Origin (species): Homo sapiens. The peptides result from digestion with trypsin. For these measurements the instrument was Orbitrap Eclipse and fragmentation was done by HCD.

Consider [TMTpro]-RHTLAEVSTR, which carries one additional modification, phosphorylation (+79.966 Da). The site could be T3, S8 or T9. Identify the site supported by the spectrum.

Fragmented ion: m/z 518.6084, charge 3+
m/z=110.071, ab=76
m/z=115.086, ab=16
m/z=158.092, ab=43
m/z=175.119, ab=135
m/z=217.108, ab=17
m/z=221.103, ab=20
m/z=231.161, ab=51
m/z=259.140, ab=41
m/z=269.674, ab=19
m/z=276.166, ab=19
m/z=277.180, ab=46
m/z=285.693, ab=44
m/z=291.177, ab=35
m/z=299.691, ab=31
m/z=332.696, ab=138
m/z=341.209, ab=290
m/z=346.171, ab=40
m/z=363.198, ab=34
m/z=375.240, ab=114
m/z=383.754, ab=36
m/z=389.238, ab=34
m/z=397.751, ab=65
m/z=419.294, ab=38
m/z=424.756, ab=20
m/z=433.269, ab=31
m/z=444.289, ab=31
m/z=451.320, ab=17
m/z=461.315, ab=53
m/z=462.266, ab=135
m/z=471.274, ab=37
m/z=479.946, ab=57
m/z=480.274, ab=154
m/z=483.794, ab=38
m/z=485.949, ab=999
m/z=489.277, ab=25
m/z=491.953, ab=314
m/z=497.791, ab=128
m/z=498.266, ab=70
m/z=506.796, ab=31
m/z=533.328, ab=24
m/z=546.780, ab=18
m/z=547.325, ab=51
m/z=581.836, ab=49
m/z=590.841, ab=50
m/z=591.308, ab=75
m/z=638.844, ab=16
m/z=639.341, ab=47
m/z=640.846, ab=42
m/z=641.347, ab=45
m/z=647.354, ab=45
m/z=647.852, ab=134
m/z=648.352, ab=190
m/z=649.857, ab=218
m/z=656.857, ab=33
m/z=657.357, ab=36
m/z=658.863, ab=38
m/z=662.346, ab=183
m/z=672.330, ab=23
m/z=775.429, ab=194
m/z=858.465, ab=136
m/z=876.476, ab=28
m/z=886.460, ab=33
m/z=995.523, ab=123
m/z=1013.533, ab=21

Answer: T3 ([TMTpro]-RHT[Phospho]LAEVSTR). ion(s): y4+ at 462.266, y6+ at 662.346 and y7+ at 775.429 | fits: T3 | does not fit: S8. When tested against y4+ at 462.266, y6+ at 662.346 and y7+ at 775.429, the placement at T3 holds and the placement at T9 does not.

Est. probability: 99%
What each peak is: [(485.949, "p-H3PO4+++"), (341.209, "b3-H3PO4++"), (775.429, "y7+"), (662.346, "y6+"), (858.465, "y8-H3PO4+"), (175.119, "y1+"), (462.266, "y4+"), (497.791, "b6-H3PO4++"), (995.523, "y9-H3PO4+"), (110.071, "H immonium"), (591.308, "y5+"), (498.266, "y9-H3PO4++"), (397.751, "b4-H3PO4++"), (461.315, "b1+"), (231.161, "b1++"), (547.325, "b7-H3PO4++"), (590.841, "b8-H3PO4++"), (158.092, "y1-NH3+"), (259.140, "y2-NH3+"), (346.171, "y3-NH3+"), (291.177, "b2-NH3++"), (363.198, "y3+"), (433.269, "b5-H3PO4++"), (299.691, "b2++"), (276.166, "y2+"), (546.780, "b6++")]